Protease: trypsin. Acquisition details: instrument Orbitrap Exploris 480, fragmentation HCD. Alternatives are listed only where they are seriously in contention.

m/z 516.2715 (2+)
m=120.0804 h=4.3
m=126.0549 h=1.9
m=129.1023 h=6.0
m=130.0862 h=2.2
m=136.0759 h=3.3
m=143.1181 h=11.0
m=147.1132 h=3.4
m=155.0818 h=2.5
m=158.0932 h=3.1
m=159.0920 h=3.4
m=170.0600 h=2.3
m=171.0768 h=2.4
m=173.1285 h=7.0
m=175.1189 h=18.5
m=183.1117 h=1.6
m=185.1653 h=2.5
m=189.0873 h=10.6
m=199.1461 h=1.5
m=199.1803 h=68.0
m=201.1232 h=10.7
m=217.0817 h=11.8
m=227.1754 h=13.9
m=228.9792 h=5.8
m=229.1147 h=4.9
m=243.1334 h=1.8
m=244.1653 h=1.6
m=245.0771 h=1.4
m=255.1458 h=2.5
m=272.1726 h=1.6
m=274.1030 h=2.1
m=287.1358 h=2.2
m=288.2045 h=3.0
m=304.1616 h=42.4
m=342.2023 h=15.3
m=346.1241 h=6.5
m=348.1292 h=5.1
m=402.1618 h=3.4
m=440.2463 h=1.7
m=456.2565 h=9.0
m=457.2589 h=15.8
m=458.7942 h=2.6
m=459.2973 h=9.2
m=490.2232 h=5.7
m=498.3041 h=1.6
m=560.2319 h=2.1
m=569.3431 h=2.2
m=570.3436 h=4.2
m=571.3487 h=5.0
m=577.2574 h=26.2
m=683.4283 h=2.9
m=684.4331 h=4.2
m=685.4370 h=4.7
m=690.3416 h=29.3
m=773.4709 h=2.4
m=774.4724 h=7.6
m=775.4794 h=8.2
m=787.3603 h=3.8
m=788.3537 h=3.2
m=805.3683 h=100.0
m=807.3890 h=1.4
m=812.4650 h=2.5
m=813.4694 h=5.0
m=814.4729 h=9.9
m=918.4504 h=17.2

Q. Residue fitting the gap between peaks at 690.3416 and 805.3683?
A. The spacing of 115.0267 matches aspartate (D), whose residue mass is 115.0269.

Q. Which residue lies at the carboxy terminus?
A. R = arginine.

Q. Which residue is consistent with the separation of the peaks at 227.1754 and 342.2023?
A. Observed 115.0269, residue mass 115.0269, matched to aspartate (D).

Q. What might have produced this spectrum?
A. {"IIDISADER": "very strong, 99%"}

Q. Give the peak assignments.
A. 158.0932 [y1-NH3] | 173.1285 [int(IS-CO)] | 175.1189 [y1] | 183.1117 [int(IS-H2O)] | 199.1803 [a2] | 201.1232 [int(IS)] | 217.0817 [int(DE-CO)] | 227.1754 [b2] | 245.0771 [int(DE)] | 274.1030 [int(SAD)] | 287.1358 [y2-NH3] | 304.1616 [y2] | 342.2023 [b3] | 402.1618 [y3-NH3] | 490.2232 [y4] | 560.2319 [y5-NH3] | 577.2574 [y5] | 690.3416 [y6] | 787.3603 [y7-H2O] | 805.3683 [y7] | 918.4504 [y8]

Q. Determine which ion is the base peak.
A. Assignment for m/z 805.3683: y7, i.e. the last 7 residues (DISADER), charge 1+.

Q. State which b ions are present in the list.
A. b2 and b3.

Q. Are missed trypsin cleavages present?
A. Missed cleavages: none.